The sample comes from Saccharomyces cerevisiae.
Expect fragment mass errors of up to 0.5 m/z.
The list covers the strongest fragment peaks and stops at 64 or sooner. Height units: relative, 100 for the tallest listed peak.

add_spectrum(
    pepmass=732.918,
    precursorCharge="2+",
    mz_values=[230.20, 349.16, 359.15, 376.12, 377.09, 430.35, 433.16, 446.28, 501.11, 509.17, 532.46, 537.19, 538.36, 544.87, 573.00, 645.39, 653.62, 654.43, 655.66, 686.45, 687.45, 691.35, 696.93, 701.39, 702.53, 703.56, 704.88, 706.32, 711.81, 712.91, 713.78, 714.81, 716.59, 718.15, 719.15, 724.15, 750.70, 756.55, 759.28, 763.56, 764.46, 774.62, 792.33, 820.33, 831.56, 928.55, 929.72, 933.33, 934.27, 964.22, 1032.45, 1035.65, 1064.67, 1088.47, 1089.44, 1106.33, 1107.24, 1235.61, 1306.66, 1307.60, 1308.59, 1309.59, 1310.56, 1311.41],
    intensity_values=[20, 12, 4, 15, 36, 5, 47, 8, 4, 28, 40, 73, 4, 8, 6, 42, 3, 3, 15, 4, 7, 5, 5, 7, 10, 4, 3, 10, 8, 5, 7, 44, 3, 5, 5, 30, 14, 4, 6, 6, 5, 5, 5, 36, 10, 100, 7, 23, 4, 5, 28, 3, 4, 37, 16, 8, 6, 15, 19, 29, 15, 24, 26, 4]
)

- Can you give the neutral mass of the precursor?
  The neutral mass is 1463.821 Da, from (m/z − 1.00728) × 2.

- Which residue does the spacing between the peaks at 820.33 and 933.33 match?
  Difference 113.00, in line with leucine or isoleucine (L/I) (residue mass 113.08).

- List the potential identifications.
  (+229.16)-FC(+57.02)PGEIVGK(+229.16)
Estimated probability: 99%

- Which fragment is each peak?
  928.55 y7
537.19 b2
433.16 y2
645.39 y4
532.46 y3
1088.47 y8
820.33 b5
377.09 b1
724.15 precursor-H2O^2+
1032.45 b7
509.17 a2
933.33 b6
376.12 y1
349.16 a1
831.56 y6
544.87 y8^2+
929.72 y7 M+1
691.35 b4
792.33 a5
538.36 b2 M+1
359.15 y1-NH3
934.27 b6 M+1

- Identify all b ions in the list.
  b1, b2, b4, b5, b6 and b7.

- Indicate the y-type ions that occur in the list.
  y1, y2, y3, y4, y6, y7 and y8.

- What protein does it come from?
  Nucleoporin POM152 (POM152, P39685), residues 596 to 604.